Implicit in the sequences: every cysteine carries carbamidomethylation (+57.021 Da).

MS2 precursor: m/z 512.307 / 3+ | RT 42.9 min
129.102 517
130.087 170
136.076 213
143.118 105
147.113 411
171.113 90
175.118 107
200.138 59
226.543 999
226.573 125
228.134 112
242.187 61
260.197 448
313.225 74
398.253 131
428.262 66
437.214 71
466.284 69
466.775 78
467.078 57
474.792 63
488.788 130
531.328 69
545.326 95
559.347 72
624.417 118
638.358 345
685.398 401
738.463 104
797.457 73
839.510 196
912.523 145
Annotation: {"y1-H2O": 129.102, "y1-NH3": 130.087, "y1": 147.113, "y2-H2O": 242.187, "y2": 260.197, "b4": 398.253, "internal HLAD": 437.214, "b9 2+": 488.788, "b10 2+": 545.326, "y5": 559.347, "b6": 624.417, "b12 2+": 638.358, "b7": 738.463, "y7": 797.457, "b8": 839.510}
Proposed sequence: LRGALLNTHLADLK (99%)
Mods: none; Elemental formula: C68H119N21O19; Theoretical neutral mass: 1533.8991 Da; Intensity explained: 51%; Bonds covered: 8 of 13; Order taken from the database: L1-A4, A11-D12

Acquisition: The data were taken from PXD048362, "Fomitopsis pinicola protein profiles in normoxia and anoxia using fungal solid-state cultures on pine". The sample was prepared from Fomitopsis pinicola. Proteins were cut into peptides with trypsin. What were the spectra measured on? Orbitrap Exploris 480.